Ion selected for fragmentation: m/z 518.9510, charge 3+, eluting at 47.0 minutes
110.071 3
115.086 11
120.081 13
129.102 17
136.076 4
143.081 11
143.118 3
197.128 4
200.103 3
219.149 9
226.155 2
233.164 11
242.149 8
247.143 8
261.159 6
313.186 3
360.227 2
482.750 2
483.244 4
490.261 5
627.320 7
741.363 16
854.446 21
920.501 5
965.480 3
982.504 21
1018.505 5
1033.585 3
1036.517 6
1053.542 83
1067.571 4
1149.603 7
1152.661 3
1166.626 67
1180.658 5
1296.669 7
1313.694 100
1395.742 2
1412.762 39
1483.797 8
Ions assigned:
* 110.071 = immonium H
* 115.086 = a2
* 120.081 = immonium F
* 143.081 = b2
* 200.103 = internal AQ
* 219.149 = internal VF-CO
* 233.164 = internal FI-CO
* 242.149 = b3
* 247.143 = internal VF
* 261.159 = internal FI
* 313.186 = internal IAQ
* 360.227 = internal VFI
* 482.750 = y8-H2O(2+)
* 483.244 = y8-NH3(2+)
* 490.261 = y4
* 627.320 = y5
* 741.363 = y6
* 854.446 = y7
* 965.480 = y8-NH3
* 982.504 = y8
* 1036.517 = y9-NH3
* 1053.542 = y9
* 1149.603 = y10-NH3
* 1166.626 = y10
* 1296.669 = y11-NH3
* 1313.694 = y11
* 1395.742 = y12-NH3
* 1412.762 = y12
* 1483.797 = y13
Rank 1: AAVFIAQLNHRSLD (99%)
Modified residues: none
Intensity explained: 90%
Cleavages seen: 10 of 13
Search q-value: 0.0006
Protein match: Neutral amino acid transporter B(0) (SLC1A5, Q95JC7)
Precursor neutral mass: 1553.831 Da

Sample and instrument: The biological source of the sample is Bos taurus. The peptides were analyzed without enzymatic digestion.